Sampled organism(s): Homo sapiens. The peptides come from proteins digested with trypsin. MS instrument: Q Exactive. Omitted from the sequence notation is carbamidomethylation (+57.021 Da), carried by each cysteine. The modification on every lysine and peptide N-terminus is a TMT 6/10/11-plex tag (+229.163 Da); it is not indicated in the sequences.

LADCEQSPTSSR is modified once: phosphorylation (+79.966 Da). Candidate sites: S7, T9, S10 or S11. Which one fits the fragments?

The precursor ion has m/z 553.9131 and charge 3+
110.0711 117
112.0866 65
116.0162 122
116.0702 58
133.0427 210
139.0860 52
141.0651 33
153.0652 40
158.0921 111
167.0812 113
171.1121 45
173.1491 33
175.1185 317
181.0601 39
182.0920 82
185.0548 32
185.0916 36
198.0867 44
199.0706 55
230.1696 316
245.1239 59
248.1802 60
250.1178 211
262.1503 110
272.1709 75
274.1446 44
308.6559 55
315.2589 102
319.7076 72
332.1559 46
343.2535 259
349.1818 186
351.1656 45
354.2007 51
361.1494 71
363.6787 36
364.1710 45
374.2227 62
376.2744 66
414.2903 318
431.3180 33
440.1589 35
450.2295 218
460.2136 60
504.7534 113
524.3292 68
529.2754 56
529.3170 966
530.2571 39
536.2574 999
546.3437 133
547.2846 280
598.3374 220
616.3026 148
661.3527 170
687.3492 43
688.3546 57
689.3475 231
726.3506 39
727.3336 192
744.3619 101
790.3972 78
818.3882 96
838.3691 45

There is a fit between y5++ at 274.1446, y4+ at 450.2295 and y5+ at 547.2846 and S7, and none between y5++ at 274.1446, y4+ at 450.2295 and y5+ at 547.2846 and T9. For y3+ at 349.1818, y4+ at 450.2295 and y5+ at 547.2846, S7 gives a match and placement on S10 gives none. Fits S7, not S11: y3+ at 349.1818, y4+ at 450.2295 and y5+ at 547.2846. The site is S7, and the peptide is written LADCEQS(ph)PTSSR.

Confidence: confident
Assignments:
mz,ion
112.0866,immonium R-NH3
133.0427,immonium C(cam)
158.0921,y1-NH3+
175.1185,y1+
230.1696,intact tag
245.1239,y2-NH3+
262.1503,y2+
274.1446,y5++
308.6559,y6-H3PO4++
315.2589,a1+
332.1559,y3-NH3+
343.2535,b1+
349.1818,y3+
414.2903,b2+
450.2295,y4+
529.2754,y5-H2O+
529.3170,b3+
530.2571,y5-NH3+
547.2846,y5+
616.3026,y6-H3PO4+
661.3527,a4+
689.3475,b4+
744.3619,y7-H3PO4+
790.3972,a5+
818.3882,b5+